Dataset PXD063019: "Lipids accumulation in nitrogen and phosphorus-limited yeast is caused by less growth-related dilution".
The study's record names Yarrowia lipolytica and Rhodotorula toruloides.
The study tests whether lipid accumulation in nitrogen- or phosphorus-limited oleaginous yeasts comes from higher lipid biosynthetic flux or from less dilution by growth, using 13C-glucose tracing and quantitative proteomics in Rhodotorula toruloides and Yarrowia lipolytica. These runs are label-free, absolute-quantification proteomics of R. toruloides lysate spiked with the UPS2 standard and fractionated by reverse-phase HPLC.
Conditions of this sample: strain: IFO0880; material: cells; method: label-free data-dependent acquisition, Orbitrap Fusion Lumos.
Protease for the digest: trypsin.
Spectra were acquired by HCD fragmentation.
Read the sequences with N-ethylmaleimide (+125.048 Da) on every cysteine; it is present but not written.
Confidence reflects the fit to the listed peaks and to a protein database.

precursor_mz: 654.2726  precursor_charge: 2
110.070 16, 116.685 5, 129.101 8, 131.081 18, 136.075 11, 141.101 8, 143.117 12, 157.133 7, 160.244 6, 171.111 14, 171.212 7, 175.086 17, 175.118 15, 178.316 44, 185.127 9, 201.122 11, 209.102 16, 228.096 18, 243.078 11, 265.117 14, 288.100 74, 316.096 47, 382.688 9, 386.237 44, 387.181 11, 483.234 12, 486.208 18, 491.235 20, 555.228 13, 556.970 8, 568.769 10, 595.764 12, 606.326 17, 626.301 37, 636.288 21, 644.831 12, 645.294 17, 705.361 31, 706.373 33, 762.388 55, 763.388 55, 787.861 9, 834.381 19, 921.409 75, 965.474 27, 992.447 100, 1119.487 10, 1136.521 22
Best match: SCASCGYPAAK
Estimated probability: 99%
Theoretical neutral mass: 1306.5322 Da; Explained intensity: 37%; Bonds covered: 5 of 10; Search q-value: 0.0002; Neutral mass: 1306.531 Da; Residues whose order the peaks leave open: S1-C2, G6-Y7, P8-K11
Assigned peaks:
- y4, 386.24
- y6, 606.33
- y7, 834.38
- y8, 921.41
- y9, 992.45
- b2, 316.10
- y1-H2O, 129.10
- y2-NH3, 201.12
- a2, 288.10
- immonium Y, 136.08